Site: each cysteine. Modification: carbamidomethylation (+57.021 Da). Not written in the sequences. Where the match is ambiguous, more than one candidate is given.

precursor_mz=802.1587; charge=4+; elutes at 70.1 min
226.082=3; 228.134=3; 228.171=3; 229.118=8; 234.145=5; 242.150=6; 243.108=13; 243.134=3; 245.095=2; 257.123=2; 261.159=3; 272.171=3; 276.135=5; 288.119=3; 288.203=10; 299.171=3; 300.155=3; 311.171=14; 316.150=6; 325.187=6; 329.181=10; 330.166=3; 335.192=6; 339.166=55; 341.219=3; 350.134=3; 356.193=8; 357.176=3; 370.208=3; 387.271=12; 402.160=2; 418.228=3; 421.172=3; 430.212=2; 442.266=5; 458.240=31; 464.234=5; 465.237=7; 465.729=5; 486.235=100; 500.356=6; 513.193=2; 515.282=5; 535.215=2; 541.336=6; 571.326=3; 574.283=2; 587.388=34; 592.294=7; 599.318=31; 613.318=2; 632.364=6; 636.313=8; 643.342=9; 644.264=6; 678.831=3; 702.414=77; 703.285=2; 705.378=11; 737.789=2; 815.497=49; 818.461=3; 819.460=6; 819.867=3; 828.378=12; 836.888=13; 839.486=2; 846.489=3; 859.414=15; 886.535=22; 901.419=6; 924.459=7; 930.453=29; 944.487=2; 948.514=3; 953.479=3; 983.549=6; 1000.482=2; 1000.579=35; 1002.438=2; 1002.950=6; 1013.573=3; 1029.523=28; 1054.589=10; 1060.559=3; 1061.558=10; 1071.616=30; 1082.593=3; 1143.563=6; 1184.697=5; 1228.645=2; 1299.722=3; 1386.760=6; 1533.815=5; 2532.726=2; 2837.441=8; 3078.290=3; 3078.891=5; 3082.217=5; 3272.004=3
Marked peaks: y2 +LR at 288.203, y3 +V at 387.271, y4 +I at 500.356, y5 +S at 587.388, y6 +D at 702.414, y7 +I at 815.497, y8 +A at 886.535, y9 +N at 1000.579, y10 +A at 1071.616, y11 +I at 1184.697, y12 +D at 1299.722, y13 +S at 1386.760, y14 +F at 1533.815, b2 +KV at 228.171, b5 +SAE at 515.282, b6 +Q at 643.342, b8 +SE at 859.414, b8^2 at 430.212, b9 +A at 930.453, b9^2 at 465.729, b10 +V at 1029.523, b11 +N at 1143.563, b12^2 +Q at 636.313, b16^2 at 836.888, y9-17 at 983.549, y10-17 at 1054.589, b7-17^2 at 357.176, b16-17^2 at 828.378, b17-18^2 at 901.419, b19-17^2 at 1002.950, int DI at 229.118, int NQ at 243.108, int ANA at 257.123, int SAE at 288.119, int IAN at 299.171, int EAV at 300.155, int SDI at 316.150, int FSD at 350.134, int IANA at 370.208, int TDNA at 402.160, int AFSD at 421.172
Peptide: KVSAEQSEAVNQTDNAFSDIANAIDSIVLR [confident]
Theoretical neutral mass: 3204.5899 Da | Precursor error: +4.9 ppm | Matched intensity: 53% | Bonds covered: 21 of 29 | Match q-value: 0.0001 | From protein: Methyl-accepting chemotaxis sensory transducer (Cthe_2663, A3DIT3) | Location: 312-341

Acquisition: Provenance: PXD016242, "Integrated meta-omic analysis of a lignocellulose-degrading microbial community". Sample conditions: organism: SEM1b microbial consortium (Ruminiclostridium thermocellum, Coprothermobacter proteolyticus, Methanothermobacter thermautotrophicus and others); material: cells from culture; medium: spruce cellulose medium; time: 23 h. Enzymatic digestion was performed using trypsin. Measured on Q Exactive (HCD).